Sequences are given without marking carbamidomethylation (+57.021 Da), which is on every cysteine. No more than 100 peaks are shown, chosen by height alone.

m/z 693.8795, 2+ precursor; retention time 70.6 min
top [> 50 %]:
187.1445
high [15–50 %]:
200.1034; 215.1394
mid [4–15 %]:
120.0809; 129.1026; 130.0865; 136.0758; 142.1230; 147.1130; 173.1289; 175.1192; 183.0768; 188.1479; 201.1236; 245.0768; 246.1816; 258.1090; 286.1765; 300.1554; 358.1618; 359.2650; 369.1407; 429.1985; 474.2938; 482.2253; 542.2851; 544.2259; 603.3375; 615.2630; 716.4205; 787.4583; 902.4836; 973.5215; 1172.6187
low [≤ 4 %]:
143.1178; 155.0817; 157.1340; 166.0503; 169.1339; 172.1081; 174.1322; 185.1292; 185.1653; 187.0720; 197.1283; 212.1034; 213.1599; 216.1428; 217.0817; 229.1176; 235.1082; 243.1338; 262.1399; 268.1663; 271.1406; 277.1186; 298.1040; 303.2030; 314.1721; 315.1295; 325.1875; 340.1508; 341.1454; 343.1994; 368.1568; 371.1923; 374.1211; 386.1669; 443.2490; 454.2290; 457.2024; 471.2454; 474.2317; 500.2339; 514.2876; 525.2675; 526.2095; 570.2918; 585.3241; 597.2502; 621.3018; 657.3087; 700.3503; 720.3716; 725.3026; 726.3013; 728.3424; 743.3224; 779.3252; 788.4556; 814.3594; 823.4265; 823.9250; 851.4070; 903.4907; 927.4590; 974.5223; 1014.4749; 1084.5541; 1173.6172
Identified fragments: 147.1130 = y1 +K, 246.1816 = y2 +V, 359.2650 = y3 +I, 474.2938 = y4 +D, 603.3375 = y5 +E, 716.4205 = y6 +L, 787.4583 = y7 +A, 902.4836 = y8 +D, 973.5215 = y9 +A, 1172.6187 = y11 +AQ, 215.1394 = b2 +TI, 286.1765 = b3 +A, 129.1026 = y1-H2O, 130.0865 = y1-NH3, 585.3241 = y5-H2O, 1084.5541 = y10-NH3, 542.2851 = y10-H2O++, 197.1283 = b2-H2O, 268.1663 = b3-H2O, 187.1445 = a2, 157.1340 = int IA-CO, 172.1081 = int AQ-CO, 185.1292 = int IA, 185.1653 = int IV-CO, 187.0720 = int AD, 200.1034 = int AQ, 201.1236 = int DI-CO, 213.1599 = int IV, 217.0817 = int ED-CO, 229.1176 = int DI, 243.1338 = int LE, 245.0768 = int ED, 258.1090 = int ADA, 271.1406 = int AQA, 300.1554 = int DAL, 314.1721 = int ALE, 315.1295 = int QAD, 340.1508 = int LED-H2O, 358.1618 = int LED, 371.1923 = int ADAL, 386.1669 = int AQAD, 429.1985 = int DALE, 471.2454 = int LEDI, 188.1479 = a2 isotope, 216.1428 = b2 isotope, 788.4556 = y7 isotope, 903.4907 = y8 isotope, 974.5223 = y9 isotope, 1173.6172 = y11 isotope
Match: TIAQADALEDIVK, 99%
Modifications: none
Molecular formula: C60H103N15O22
Theoretical neutral mass: 1385.7402 Da
Precursor mass error: +3.1 ppm
Taxon: Treponema denticola
Measured neutral mass: 1385.744 Da
Residues whose order the peaks leave open: T1-I2

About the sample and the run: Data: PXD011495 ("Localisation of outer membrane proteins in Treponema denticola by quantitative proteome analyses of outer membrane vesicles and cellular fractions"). The sample analysed here came from Treponema denticola ATCC 35405. The sample: strain: ATCC 35405. Protein digestion was performed with trypsin. Spectra were acquired by HCD fragmentation; the instrument was Q Exactive.